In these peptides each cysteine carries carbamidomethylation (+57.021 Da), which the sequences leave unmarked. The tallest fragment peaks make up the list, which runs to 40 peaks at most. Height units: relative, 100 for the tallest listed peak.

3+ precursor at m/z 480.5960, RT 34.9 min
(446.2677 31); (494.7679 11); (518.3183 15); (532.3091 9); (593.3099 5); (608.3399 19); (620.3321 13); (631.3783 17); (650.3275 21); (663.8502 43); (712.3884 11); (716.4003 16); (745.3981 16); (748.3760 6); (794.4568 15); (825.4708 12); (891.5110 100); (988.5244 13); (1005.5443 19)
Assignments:
446.27 → y3 +WIK
794.46 → y6 +YGK
891.51 → y7 +P
1005.54 → y8 +N
620.33 → y10++ +SF
663.85 → y11++ +S
988.52 → y8-NH3
494.77 → y8-NH3++
Likeliest peptide: ISSFNPYGKWIK (confidence 99%)
Modified residues: none
Share of listed intensity explained: 62%
Bonds covered: 6 of 11
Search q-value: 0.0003
Neutral mass: 1438.766 Da
Residues the ladder does not order: S3-F4, Y7-K9, W10-K12

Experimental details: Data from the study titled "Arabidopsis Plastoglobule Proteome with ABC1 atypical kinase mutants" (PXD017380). In terms of species, the sample is from Arabidopsis thaliana. The study asks how loss of ABC1 atypical kinases changes the protein composition of chloroplast plastoglobules and thylakoids in Arabidopsis. Wild type and null mutants abc1k1, abc1k3 and abc1k6 were grown on soil, and plastoglobule and thylakoid proteins were separated on two gels (biological replicates). Each lane was cut into gel slices and analysed by label-free LC-MS/MS. The sample: strain: Col-0; time: 2.5 weeks growth; medium: soil, 16 hour photoperiod. Protein digestion was performed with trypsin. Instrument = Q Exactive.